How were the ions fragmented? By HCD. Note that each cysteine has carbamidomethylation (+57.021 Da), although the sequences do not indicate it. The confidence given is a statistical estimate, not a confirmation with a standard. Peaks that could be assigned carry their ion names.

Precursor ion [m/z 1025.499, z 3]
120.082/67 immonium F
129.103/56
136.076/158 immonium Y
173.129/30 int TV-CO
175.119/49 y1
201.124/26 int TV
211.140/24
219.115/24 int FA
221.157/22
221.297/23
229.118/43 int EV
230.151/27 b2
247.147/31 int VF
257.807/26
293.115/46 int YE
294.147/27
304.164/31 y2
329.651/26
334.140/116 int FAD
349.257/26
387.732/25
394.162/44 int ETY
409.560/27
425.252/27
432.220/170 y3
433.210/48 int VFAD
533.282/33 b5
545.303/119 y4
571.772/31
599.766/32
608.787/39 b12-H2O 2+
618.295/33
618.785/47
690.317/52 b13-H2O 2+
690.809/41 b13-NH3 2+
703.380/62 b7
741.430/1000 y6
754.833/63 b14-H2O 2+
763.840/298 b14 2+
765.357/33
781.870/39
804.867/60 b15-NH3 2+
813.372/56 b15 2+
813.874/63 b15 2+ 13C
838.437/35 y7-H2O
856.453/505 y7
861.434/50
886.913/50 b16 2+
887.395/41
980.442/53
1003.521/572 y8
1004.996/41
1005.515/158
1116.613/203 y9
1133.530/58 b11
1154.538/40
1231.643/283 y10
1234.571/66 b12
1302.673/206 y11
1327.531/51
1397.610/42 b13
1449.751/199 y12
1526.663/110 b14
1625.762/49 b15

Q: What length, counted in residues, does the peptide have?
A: It has 27 residues.

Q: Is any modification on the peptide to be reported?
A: Affirmative: oxidation on M5.

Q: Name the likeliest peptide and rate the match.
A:
1. KTVGM[+15.9949]VAGDEETYEVFADLFDPVIQER, 99%

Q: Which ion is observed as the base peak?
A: m/z 741.430 is y6: the last 6 residues (PVIQER), charge 1+.

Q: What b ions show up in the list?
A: b2, b5, b7, b11, b12, b13, b14, b15 and b16.